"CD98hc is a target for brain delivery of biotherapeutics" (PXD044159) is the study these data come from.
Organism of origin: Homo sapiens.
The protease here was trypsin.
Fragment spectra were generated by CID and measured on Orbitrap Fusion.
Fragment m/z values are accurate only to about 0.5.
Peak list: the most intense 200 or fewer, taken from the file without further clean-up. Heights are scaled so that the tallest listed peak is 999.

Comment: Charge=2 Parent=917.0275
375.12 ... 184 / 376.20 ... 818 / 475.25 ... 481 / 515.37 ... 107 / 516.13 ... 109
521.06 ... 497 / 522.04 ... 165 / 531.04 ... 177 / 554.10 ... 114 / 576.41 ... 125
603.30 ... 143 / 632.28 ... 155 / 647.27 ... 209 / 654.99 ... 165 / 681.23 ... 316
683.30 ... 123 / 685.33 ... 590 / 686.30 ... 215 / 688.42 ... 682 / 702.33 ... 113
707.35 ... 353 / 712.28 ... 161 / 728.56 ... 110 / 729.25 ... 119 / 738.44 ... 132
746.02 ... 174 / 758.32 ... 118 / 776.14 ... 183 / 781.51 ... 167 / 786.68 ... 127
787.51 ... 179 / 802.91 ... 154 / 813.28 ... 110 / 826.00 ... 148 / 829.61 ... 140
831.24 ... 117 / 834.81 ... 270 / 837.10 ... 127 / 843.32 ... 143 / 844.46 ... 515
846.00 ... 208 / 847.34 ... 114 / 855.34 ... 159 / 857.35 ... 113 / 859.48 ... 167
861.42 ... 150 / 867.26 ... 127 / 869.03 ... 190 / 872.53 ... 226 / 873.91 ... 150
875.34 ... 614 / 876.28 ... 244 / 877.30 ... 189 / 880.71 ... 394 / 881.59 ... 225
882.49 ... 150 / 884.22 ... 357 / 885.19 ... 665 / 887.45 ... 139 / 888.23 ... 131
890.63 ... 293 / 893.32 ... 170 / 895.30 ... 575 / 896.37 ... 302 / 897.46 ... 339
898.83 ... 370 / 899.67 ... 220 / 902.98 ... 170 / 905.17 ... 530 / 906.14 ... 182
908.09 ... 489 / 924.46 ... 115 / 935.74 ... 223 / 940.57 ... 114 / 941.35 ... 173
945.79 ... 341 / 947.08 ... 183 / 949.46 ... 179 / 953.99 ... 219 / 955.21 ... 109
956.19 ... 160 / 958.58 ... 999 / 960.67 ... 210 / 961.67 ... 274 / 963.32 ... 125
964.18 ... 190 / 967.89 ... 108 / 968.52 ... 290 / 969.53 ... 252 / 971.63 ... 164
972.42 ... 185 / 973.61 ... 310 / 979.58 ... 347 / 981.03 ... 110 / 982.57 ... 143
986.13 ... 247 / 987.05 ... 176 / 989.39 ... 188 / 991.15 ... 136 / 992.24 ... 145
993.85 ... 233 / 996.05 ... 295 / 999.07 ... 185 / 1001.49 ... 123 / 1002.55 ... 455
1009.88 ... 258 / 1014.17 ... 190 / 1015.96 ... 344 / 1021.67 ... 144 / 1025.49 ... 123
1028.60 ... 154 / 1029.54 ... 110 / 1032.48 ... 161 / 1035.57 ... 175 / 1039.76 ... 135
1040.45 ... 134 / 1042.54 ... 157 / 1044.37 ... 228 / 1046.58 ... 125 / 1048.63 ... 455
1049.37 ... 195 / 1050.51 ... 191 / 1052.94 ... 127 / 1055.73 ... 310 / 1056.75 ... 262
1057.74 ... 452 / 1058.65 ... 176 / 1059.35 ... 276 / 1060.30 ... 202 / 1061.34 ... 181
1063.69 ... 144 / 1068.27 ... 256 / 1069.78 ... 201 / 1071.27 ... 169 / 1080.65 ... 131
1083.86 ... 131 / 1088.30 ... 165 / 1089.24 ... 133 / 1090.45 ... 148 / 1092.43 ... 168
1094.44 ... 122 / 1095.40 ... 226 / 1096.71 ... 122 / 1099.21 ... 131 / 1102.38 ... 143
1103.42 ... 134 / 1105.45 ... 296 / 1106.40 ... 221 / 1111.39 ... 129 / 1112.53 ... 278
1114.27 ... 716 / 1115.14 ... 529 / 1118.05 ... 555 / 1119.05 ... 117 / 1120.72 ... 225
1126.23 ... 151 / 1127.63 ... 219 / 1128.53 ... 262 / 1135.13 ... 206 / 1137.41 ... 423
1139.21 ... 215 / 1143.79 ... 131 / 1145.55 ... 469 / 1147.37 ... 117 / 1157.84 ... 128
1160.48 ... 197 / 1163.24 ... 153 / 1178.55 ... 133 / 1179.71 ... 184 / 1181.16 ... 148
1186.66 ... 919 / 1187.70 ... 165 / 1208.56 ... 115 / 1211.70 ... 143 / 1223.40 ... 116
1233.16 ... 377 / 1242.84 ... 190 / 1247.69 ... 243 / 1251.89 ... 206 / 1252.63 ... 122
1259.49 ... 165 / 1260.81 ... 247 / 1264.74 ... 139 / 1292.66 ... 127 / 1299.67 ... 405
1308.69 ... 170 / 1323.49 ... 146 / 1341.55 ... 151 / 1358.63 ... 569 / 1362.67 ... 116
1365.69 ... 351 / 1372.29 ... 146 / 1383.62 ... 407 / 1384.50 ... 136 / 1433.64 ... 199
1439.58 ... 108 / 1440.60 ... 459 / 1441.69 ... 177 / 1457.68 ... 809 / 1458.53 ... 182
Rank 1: TGDFLIEVNGVNVVK(tmt) (probable)
Modified residues: a TMT 6/10/11-plex tag on K15; Molecular formula: C80[13C]4H138N19[15N]O25; Monoisotopic mass: 1832.0247 Da; Mass error: +8.6 ppm; From protein: SH3 and multiple ankyrin repeat domains protein 3 (SHANK3, Q9BYB0); Organism: Homo sapiens; Precursor neutral mass: 1832.040 Da
What each peak is: 376.20 -> y1 | 475.25 -> y2 | 647.27 -> b6 | 688.42 -> y4 | 758.32 -> b7-H2O | 787.51 -> y5 | 844.46 -> y6 | 857.35 -> b8-H2O | 875.34 -> b8 | 876.28 -> b8 iso1 | 908.09 -> prec-H2O^2 | 958.58 -> y7 | 972.42 -> b9-NH3 | 989.39 -> b9 | 1057.74 -> y8 | 1058.65 -> y8 iso1 | 1128.53 -> b11-NH3 | 1145.55 -> b11 | 1186.66 -> y9 | 1187.70 -> y9 iso1 | 1259.49 -> b12 | 1299.67 -> y10 | 1358.63 -> b13 | 1457.68 -> b14 | 1458.53 -> b14 iso1